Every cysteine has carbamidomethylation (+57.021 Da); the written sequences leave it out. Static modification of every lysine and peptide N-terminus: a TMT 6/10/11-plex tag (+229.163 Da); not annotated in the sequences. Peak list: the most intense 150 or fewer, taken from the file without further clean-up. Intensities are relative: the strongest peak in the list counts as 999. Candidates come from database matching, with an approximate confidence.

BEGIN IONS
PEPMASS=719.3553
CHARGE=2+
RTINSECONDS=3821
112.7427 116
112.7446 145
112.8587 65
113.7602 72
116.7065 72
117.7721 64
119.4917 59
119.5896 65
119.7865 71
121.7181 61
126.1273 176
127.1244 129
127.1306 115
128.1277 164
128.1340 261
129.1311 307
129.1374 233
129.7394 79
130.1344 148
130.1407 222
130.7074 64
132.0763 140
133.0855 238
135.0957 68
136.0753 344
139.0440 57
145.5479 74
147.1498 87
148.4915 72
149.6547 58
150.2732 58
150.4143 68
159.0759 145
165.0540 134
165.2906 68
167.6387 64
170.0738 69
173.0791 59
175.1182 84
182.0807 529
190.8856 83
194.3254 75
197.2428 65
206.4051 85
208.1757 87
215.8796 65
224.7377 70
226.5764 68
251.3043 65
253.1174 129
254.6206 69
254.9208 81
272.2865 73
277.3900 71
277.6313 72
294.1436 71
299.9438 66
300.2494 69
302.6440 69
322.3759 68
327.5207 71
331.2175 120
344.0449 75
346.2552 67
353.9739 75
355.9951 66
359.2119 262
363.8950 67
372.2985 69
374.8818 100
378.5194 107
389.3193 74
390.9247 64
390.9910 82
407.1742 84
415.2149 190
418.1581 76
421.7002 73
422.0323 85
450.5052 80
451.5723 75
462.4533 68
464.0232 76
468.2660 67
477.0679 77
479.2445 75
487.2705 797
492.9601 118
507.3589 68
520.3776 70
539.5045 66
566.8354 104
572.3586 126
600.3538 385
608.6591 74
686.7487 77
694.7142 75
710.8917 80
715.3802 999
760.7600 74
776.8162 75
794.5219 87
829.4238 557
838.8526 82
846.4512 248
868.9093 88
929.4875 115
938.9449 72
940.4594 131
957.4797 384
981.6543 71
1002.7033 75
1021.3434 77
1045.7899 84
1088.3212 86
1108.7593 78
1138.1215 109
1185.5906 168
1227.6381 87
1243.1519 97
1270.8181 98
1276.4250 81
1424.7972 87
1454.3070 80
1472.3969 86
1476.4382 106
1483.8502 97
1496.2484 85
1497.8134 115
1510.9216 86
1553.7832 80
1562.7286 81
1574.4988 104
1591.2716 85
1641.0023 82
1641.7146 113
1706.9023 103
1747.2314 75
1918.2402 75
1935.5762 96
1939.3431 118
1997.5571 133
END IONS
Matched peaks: 126.1273 reporter | 127.1244 reporter | 127.1306 reporter | 128.1277 reporter | 128.1340 reporter | 129.1311 reporter | 129.1374 reporter | 130.1344 reporter | 130.1407 reporter | 136.0753 Imm-Y | 182.0807 y1 | 253.1174 y2 | 331.2175 a1 | 359.2119 b1 | 487.2705 b2 | 572.3586 a3 | 600.3538 b3 | 715.3802 b4 | 829.4238 b5 | 929.4875 a6 | 940.4594 b6-NH3 | 957.4797 b6 | 1185.5906 b8
Interpretation: EQLDNQLDAY (99%)
PTMs: only the fixed ones | Formula: C59[13C]4H97N14[15N]O23 | Calculated monoisotopic mass: 1436.6986 Da | Backbone bonds with an ion: 8 of 9 | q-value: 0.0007 | Protein match: Chromatin target of PRMT1 protein (CHTOP, Q9Y3Y2) | Residues: 214-223 | Taxon: Homo sapiens | Neutral mass: 1436.696 Da | Residues whose order the peaks leave open: L7-D8

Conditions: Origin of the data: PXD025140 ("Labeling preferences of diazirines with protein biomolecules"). The sample was taken from Homo sapiens. Sample details: strain: SK-N-SH; material: cells; extract: streptavidin enrichment of probe-labelled proteins, tryptic peptides; fraction: fraction 1. The peptides come from proteins digested with trypsin. MS/MS on Orbitrap Fusion, fragmentation by HCD.